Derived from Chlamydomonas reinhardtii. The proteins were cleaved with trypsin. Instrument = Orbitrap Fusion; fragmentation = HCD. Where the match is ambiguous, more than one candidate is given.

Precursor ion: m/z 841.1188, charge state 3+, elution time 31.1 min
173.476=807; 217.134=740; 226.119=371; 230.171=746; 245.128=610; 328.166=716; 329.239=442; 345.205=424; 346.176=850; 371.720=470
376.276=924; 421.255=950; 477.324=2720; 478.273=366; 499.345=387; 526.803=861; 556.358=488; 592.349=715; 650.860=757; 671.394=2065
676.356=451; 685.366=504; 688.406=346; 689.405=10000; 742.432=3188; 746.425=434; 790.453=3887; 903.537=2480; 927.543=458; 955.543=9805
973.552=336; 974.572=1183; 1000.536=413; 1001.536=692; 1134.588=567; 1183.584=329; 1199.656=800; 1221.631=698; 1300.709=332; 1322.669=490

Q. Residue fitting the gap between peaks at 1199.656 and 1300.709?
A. Gap of 101.053 observed, consistent with residue mass 101.048 for threonine (T).

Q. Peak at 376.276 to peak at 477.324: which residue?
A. Spacing 101.048 -> threonine (T), residue mass 101.048.

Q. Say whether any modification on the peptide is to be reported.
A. Yes. Mods: a TMT 6/10/11-plex tag on the N-terminus, carbamidomethylation on C13 and a TMT 6/10/11-plex tag on K20.

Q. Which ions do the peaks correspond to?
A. 217.134 internal-PF-28, 230.171 cleaved tag, 245.128 internal-PF, 328.166 internal-PFT-18, 329.239 b1, 345.205 y4(2+), 346.176 internal-PFT, 376.276 y1, 477.324 y2, 556.358 b4, 592.349 y3, 671.394 b5, 689.405 y4, 742.432 b6, 790.453 y5, 903.537 y6, 927.543 a8, 955.543 b8, 974.572 y7, 1134.588 y8, 1199.656 b10, 1221.631 y9, 1300.709 b11, 1322.669 y10

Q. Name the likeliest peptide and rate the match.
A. [+229.1629]-VAGVDAVNPFTSC[+57.0215]ALTPDTK[+229.1629]
How sure: 0.99

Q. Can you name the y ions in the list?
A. y1, y2, y3, y4, y5, y6, y7, y8, y9 and y10.

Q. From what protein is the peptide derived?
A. Uncharacterized protein (CHLRE_18g750047v5, A0A2K3CNK7), residues 3734 to 3753; it is shared, with other genes numbering 3.

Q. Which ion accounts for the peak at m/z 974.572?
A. That peak, m/z 974.572, is y7: the last 7 residues (ALTPDTK), charge 1+.

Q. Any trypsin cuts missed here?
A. None were missed.